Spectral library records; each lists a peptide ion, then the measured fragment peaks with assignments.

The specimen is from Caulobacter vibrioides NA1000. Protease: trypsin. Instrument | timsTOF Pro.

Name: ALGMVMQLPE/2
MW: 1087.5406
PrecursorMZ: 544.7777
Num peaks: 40
245.113 100 y2
263.104 12
288.138 16 int. GMV
297.191 13
313.187 13
334.140 17
345.189 14
358.192 14 y3
373.187 36 b4
401.181 12
409.239 13
415.264 14
416.285 16
419.175 14 int. GMVM
444.262 33 a5
472.254 34 b5
488.638 14
501.246 17
529.284 15
558.282 17
597.299 22
603.295 20 b6
603.311 27
615.290 14
621.330 28
643.292 24
644.395 38
655.349 16
660.305 28
661.330 14
703.367 27
713.397 13
715.346 17
731.358 13 b7
731.382 17
732.368 15
745.364 23
757.477 36
828.523 44
845.474 18
Confidence in the match: 0.99

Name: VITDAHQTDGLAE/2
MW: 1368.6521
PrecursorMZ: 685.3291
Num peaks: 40
219.095 11 y2
380.200 5
390.204 5
456.215 10
512.758 11
519.742 25 b10^2
545.088 5
553.231 8
553.282 6
563.276 7
568.294 7
603.302 12 b12-NH3^2
609.333 11 a6
612.309 9
625.277 6
637.325 10 b6
765.383 9 b7
769.311 8
826.321 16
827.347 6
866.431 6 b8
868.449 10
870.395 10 y8
939.418 29
981.462 15 b9
993.439 5
1010.451 33
1038.484 83 b10
1051.494 13
1056.451 7 y10
1057.457 7 y10 M+1
1123.547 8
1123.566 90 a11
1151.565 100 b11
1151.612 9
1157.505 39 y11
1207.542 8
1222.600 10 b12
1225.620 6
1351.654 20
Confidence in the match: 0.99